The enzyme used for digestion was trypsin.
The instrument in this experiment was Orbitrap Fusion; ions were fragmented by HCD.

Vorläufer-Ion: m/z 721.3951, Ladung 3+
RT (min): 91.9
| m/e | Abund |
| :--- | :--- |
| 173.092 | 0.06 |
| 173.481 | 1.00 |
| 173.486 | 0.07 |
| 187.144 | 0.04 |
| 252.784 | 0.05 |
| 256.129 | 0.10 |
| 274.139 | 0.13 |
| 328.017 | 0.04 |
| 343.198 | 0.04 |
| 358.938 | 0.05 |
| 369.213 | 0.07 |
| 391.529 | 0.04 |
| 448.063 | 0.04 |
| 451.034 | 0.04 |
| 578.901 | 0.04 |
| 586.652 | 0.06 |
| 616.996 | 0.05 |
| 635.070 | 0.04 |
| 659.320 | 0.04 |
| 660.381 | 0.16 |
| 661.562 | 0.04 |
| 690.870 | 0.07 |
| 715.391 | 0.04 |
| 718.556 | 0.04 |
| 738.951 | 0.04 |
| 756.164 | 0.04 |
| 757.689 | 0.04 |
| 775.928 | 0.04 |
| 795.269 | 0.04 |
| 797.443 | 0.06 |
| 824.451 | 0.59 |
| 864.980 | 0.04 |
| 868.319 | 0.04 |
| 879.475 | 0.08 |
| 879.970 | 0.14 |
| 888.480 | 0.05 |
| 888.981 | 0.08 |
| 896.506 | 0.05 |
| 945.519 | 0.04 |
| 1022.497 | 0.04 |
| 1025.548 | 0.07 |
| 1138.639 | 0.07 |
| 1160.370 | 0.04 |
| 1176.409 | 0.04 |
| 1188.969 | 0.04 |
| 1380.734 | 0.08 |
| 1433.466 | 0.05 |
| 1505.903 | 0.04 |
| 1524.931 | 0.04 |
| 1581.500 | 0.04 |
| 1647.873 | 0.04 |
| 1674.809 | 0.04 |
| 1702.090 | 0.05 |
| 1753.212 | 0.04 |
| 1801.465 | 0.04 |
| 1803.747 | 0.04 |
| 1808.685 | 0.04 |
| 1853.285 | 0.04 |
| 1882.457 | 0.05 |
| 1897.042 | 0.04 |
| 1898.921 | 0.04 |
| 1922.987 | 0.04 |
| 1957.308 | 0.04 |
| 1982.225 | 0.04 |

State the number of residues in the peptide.
The peptide has 19 residues.

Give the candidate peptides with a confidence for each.
1. TATIQPAVNQIEVHPFLQR 99%

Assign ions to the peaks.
{"y5": 660.381, "y6": 797.443, "y7": 896.506, "y8": 1025.548, "y9": 1138.639, "y11": 1380.734, "y11^2+": 690.870, "y13^2+": 775.928, "y14": 1647.873, "y14^2+": 824.451, "y15^2+": 888.480, "b2": 173.092, "b3": 274.139, "y7-NH3": 879.475, "y15-NH3^2+": 879.970, "b3-H2O": 256.129, "b4-H2O": 369.213, "p-H2O^3+": 715.391, "int(TIQ)": 343.198, "y15^2+ M+1": 888.981}

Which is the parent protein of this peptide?
NADP-dependent oxidoreductase domain-containing protein (CHLRE_16g692800v5, A8JBH9), residues 151 to 169.

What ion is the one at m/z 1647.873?
The m/z 1647.873 peak is y14, meaning the last 14 residues (PAVNQIEVHPFLQR), charge 1+.